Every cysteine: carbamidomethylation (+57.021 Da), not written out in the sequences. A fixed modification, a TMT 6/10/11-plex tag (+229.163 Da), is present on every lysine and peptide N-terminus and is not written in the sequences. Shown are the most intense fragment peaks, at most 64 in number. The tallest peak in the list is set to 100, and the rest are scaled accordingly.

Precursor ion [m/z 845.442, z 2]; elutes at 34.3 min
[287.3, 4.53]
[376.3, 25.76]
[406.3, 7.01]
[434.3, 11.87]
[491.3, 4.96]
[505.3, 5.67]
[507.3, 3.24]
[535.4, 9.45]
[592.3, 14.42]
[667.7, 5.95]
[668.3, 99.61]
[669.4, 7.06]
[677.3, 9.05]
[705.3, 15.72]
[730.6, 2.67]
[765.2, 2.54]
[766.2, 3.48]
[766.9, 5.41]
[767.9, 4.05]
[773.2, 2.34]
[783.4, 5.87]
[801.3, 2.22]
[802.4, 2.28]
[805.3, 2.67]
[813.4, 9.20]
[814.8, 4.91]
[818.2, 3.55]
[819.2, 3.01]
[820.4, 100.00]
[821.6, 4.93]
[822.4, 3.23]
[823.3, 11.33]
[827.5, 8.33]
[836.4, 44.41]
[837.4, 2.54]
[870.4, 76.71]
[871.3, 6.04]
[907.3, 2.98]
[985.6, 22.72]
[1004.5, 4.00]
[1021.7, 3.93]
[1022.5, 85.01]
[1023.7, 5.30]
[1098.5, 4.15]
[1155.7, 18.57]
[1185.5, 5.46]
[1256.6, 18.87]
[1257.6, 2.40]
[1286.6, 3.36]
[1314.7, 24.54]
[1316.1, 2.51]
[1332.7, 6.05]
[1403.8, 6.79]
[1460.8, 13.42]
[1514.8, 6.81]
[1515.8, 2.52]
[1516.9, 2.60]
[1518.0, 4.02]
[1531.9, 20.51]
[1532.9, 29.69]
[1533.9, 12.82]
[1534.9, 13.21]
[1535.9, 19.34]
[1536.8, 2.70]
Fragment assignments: 287.3 b(1); 376.3 y(1); 406.3 a(2); 434.3 b(2); 505.3 y(2); 507.3 a(3); 535.4 b(3); 592.3 b(4); 668.3 y(3); 669.4 y(3) isotope; 677.3 a(5); 705.3 b(5); 766.2 y(4)-NH3; 783.4 y(4); 802.4 b(6)-H2O; 820.4 b(6); 821.6 b(6) isotope; 836.4 precursor-H2O++; 870.4 y(5); 871.3 y(5) isotope; 907.3 b(7); 985.6 y(6); 1004.5 b(8)-H2O; 1022.5 b(8); 1098.5 y(7); 1155.7 y(8); 1185.5 b(9); 1256.6 y(9); 1257.6 y(9) isotope; 1286.6 a(10); 1314.7 b(10); 1403.8 y(10)
Suggested sequence: GFTGIDSDYEK
Assignment confidence: 99%
Modifications: only the fixed ones; Chemical formula: C70[13C]8H118N14[15N]2O25; Monoisotopic mass: 1688.8663 Da; Bond coverage: 10 of 10; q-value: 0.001; Observed mass: 1688.869 Da; Residues the ladder does not order: none

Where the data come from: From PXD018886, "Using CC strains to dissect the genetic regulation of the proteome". organism=Mus musculus. Sample conditions: material: liver; strain: Collaborative Cross inbred strains (mixed); mixed: 10 Collaborative Cross mice of both sexes plus pooled reference channel. Proteins were proteolysed with trypsin. Setup: Orbitrap Fusion Lumos, CID. Expect fragment mass errors of up to 0.5 m/z.